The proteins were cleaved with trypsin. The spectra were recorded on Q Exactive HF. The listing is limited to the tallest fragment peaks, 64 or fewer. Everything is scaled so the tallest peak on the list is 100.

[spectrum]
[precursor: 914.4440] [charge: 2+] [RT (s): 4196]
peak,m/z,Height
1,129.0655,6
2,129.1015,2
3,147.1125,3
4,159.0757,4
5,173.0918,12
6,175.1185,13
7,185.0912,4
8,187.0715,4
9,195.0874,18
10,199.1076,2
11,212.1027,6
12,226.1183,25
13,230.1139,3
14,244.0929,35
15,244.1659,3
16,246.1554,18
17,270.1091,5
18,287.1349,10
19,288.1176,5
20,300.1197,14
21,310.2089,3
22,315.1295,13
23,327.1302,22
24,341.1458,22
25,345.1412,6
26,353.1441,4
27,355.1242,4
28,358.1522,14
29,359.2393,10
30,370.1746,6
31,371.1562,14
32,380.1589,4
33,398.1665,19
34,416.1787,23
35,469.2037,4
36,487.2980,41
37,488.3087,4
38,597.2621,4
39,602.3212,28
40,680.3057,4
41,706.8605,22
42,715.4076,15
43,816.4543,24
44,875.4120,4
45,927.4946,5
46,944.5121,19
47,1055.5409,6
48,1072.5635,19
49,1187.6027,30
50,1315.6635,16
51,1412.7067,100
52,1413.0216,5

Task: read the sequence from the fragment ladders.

Converting the precursor at m/z 914.4440 (2+) to neutral mass gives 1826.873 Da.

y series (read from the C-terminus; start 19.018, water plus a proton):
y1 175.1185: +156.1007 = R
y2 246.1554: +71.0369 = A
y3 359.2393: +113.0839 = L/I
y4 487.2980: +128.0587 = Q
y5 602.3212: +115.0232 = D
y6 715.4076: +113.0864 = L/I
y7 816.4543: +101.0467 = T
y8 944.5121: +128.0578 = Q
y9 1072.5635: +128.0514 = Q
y10 1187.6027: +115.0392 = D
y11 1315.6635: +128.0608 = Q
y12 1412.7067: +97.0432 = P
Last y -> MH+ (whole peptide): 415.17 = residues left unassigned

With a proton (1.007) as the starting point, the b ladder from the N-terminus reads:
b? 129.0655: +128.0582 = a gap that may be Q, or A + G (this step gives no order)
b? 244.0929: +115.0274 = D
b? 315.1295: +71.0366 = A
b? 416.1787: +101.0492 = T

That gives <128.0582>DATPQDQQTLDQLAR; these steps do not settle the rest. Each L may be isoleucine.

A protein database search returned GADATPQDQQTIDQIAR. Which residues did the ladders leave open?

The gap of 128.0582 is GA, calculated 128.059.
The whole peptide comes to 1826.876 Da, against 1826.873 measured.

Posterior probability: 0.99
Peak labels: y12 1412.7067, y4 487.2980, b3 244.0929, y10 1187.6027, y5 602.3212, int(PQ) 226.1183, y7 816.4543, b5 416.1787, y12^2 706.8605, int(PQD) 341.1458, y9 1072.5635, y8 944.5121, b5-H2O 398.1665, y2 246.1554, y11 1315.6635, y6 715.4076, y1 175.1185, b4 315.1295, int(AT) 173.0918, a4 287.1349, y3 359.2393, b2 129.0655, int(QT-H2O) 212.1027, y9-NH3 1055.5409, int(DAT-H2O) 270.1091, int(DAT) 288.1176, y8-NH3 927.4946, int(AD) 187.0715, int(AD-CO) 159.0757, int(PQDQ) 469.2037, int(PQDQQ) 597.2621, int(QT) 230.1139, int(TP) 199.1076